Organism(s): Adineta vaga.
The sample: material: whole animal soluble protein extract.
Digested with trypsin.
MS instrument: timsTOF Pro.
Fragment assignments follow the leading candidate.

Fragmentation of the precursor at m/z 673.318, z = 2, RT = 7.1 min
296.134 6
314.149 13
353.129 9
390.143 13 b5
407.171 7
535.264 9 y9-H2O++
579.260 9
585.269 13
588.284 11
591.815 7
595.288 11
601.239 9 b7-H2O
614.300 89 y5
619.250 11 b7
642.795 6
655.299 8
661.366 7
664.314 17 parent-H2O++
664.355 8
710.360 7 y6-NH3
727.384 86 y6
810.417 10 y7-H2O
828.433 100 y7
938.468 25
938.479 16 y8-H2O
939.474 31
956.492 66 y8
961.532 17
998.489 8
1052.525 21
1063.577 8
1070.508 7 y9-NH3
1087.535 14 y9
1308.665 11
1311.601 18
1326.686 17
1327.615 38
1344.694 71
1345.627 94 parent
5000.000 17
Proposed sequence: GGGSMQTISNTHR - 90%
Theoretical neutral mass: 1344.6204 Da
Explained intensity: 58%
Bonds covered: 5 of 12
Source protein: Myosin motor domain-containing protein (XAT740_LOCUS54168, A0A816ED03)
Location: 285-297
Precursor neutral mass: 1344.621 Da